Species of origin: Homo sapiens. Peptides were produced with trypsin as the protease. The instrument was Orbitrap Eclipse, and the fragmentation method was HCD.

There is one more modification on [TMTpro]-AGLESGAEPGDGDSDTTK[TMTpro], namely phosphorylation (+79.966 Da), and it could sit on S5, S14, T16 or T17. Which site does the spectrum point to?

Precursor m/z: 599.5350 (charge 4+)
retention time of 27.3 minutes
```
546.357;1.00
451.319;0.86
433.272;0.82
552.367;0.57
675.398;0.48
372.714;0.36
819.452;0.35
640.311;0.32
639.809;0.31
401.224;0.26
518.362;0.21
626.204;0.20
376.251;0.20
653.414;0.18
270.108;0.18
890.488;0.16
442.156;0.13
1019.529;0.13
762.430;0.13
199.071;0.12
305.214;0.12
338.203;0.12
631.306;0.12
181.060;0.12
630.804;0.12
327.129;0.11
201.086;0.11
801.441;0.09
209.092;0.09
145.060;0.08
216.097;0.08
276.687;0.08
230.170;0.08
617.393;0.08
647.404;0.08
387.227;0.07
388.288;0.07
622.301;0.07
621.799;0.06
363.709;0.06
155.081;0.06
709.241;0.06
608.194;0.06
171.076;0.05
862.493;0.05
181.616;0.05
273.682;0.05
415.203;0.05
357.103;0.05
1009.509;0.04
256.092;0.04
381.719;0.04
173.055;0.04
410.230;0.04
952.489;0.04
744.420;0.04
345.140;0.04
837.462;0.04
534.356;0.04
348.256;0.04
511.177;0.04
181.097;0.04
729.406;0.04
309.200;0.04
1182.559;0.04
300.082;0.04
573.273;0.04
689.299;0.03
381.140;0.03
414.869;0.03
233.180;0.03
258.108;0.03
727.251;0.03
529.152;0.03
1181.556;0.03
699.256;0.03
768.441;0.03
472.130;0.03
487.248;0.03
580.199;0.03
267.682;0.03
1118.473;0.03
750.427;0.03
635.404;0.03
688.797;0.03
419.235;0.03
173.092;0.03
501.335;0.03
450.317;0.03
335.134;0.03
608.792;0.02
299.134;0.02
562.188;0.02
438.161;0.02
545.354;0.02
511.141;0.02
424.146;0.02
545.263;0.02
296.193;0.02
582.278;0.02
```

y3 at 653.414 and y4 at 768.441 will fit S14 but will not fit T16. Take y2 2+ at 276.687, y2 at 552.367 and y3 at 653.414: this evidence fits S14 and not T17. b6 at 819.452, b7 at 890.488 and b8 at 1019.529 can be matched with the modification on S14, but not with it on S5. S14 carries the modification: [TMTpro]-AGLESGAEPGDGDS[Phospho]DTTK[TMTpro].

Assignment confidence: secure
Annotation:
451.319 y1
552.367 y2
276.687 y2 2+
653.414 y3
768.441 y4
688.797 y10 2+
376.251 b1
433.272 b2
546.357 b3
675.398 b4
762.430 b5
819.452 b6
890.488 b7
1019.529 b8
534.356 y2-H2O
267.682 y2-H2O 2+
635.404 y3-H2O
750.427 y4-H2O
837.462 y5-H3PO4
419.235 y5-H3PO4 2+
952.489 y6-H3PO4
1009.509 y7-H3PO4
1181.556 y9-H3PO4
639.809 y10-H3PO4 2+
744.420 b5-H2O
801.441 b6-H2O
348.256 a1
518.362 a3
647.404 a4
862.493 a7
145.060 internal SG
155.081 internal PG
173.055 internal GD
173.092 internal AE-CO
201.086 internal AE
216.097 internal SGA
258.108 internal GAE
270.108 internal PGD
327.129 internal PGDG
345.140 internal ESGA
442.156 internal PGDGD
305.214 intact tag
640.311 y10-H3PO4 2+ M+1
689.299 y10 2+ M+1
1182.559 y9-H3PO4 M+1